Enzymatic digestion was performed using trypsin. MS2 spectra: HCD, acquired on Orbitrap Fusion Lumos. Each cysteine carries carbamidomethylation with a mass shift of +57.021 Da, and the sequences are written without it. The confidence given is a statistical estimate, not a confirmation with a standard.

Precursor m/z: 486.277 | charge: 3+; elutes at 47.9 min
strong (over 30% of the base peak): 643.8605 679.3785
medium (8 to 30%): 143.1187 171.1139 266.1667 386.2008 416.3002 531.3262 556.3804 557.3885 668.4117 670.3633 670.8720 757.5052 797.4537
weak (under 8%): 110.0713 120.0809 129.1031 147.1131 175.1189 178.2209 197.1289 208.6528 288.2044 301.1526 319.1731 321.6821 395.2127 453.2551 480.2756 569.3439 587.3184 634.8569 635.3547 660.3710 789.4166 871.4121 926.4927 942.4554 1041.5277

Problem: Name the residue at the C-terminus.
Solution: Residue: arginine (R).

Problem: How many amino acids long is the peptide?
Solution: The peptide is 12 residues long.

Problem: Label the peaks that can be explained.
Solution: y1 (175.1189), y2 (288.2044), y3 (416.3002), y3²⁺ (208.6528), y4 (531.3262), y4²⁺ (266.1667), y5 (660.3710), y6 (789.4166), y6²⁺ (395.2127), y9²⁺ (587.3184), y10²⁺ (643.8605), y11²⁺ (679.3785), y11³⁺ (453.2551), b2 (171.1139), b6 (668.4117), b7 (797.4537), b8 (926.4927), b9 (1041.5277), y5-H2O²⁺ (321.6821), y6-H2O²⁺ (386.2008), y10-H2O²⁺ (634.8569), y11-NH3²⁺ (670.8720), a2 (143.1187), p-H2O³⁺ (480.2756)

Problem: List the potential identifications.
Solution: VALRLDEEDKLR (very strong)